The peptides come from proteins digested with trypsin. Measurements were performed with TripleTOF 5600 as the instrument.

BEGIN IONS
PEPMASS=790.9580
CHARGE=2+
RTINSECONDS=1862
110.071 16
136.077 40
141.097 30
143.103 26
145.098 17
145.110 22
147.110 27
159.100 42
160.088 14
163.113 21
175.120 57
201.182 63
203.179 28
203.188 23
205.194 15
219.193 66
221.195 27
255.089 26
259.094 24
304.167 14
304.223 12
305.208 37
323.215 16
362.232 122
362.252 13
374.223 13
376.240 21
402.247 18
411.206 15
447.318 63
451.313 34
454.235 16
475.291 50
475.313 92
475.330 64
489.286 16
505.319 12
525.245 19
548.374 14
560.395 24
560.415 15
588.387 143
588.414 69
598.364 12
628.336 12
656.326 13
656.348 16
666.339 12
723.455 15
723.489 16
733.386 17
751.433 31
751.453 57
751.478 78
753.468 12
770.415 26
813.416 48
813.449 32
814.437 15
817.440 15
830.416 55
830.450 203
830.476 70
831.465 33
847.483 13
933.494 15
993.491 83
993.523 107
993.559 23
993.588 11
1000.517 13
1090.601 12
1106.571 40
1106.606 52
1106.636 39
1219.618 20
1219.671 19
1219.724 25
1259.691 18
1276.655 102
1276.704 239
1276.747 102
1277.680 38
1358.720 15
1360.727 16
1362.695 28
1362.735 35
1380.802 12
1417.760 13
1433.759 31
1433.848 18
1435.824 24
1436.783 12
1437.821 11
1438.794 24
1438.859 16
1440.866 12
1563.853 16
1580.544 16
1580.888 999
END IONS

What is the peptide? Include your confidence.
[+304.2054]-GLIYPPFSNIR (confidence 99%)

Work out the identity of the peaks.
{"136.077": "immonium Y", "175.120": "y1", "362.232": "b1", "402.247": "y3", "447.318": "a2", "475.313": "b2", "489.286": "y4", "560.415": "a3", "733.386": "y6", "751.453": "b4", "813.416": "y7-NH3", "830.450": "y7", "993.523": "y8", "1106.606": "y9", "1219.671": "y10", "1276.704": "b9-NH3"}